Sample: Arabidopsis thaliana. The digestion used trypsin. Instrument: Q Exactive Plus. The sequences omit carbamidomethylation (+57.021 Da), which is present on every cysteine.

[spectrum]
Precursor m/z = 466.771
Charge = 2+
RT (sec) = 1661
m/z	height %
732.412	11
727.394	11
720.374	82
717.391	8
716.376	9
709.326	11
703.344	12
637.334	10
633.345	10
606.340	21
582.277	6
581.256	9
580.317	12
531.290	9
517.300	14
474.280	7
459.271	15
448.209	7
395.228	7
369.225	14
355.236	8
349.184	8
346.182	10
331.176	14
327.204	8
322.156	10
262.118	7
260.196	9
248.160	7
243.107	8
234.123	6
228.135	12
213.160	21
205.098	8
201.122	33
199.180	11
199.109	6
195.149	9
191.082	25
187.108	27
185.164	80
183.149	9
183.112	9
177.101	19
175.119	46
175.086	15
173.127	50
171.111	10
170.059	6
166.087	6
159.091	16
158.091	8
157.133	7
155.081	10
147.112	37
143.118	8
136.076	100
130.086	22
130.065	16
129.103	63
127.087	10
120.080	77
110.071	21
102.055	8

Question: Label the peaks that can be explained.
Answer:
720.374  y6
185.164  a2
120.080  imm F
175.119  y1
213.160  b2
606.340  y5
459.271  y4
703.344  y6-NH3
346.182  y3
195.149  b2-H2O
158.091  y1-NH3
327.204  b3
474.280  b4

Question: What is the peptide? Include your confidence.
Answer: VINFINGR
Estimated confidence: 99%

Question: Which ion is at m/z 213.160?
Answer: The ion at m/z 213.160 is b2, corresponding to the first 2 residues (VI), charge 1+.

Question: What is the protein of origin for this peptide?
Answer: 5'-methylthioadenosine nucleosidase (MTN1, Q9T0I8), residues 255 to 262 (not unique: other genes encoding it, 1).